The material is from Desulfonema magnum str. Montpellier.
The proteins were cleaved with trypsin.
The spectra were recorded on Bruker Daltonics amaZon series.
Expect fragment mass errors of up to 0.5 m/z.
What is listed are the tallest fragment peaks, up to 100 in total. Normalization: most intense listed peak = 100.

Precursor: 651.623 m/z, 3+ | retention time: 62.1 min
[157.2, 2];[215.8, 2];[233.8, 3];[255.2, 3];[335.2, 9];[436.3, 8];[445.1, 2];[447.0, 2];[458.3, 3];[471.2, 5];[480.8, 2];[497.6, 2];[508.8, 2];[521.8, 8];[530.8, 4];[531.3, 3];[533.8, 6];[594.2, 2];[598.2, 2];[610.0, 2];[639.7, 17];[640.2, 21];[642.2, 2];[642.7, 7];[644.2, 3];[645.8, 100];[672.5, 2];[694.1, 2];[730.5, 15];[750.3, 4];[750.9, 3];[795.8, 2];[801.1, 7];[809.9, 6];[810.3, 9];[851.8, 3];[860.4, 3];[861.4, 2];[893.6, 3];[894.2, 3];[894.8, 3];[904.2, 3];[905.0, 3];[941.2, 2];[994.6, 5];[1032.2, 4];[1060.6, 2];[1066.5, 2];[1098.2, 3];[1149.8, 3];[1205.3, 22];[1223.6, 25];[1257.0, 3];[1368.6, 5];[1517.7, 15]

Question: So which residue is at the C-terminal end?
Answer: K (lysine).

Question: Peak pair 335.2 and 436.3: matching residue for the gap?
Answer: The peaks are 101.1 apart, matching threonine (T) with residue mass 101.0.

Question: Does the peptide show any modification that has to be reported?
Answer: The answer is no.

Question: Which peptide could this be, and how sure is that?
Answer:
1. ATHEYGAGTATYYMTTSK (confidence 0.99)

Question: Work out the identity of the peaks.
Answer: 335.2 y3 | 436.3 y4 | 471.2 b10-H2O 2+ | 521.8 b11-H2O 2+ | 530.8 b11 2+ | 639.7 y12-NH3 2+ | 645.8 p-H2O 3+ | 694.1 b13 2+ | 730.5 y6 or b7 | 809.9 b15 2+ | 904.2 b17 2+ | 994.6 y8 | 1060.6 b11 | 1223.6 y11 or b12 | 1368.6 b13-H2O | 1517.7 b14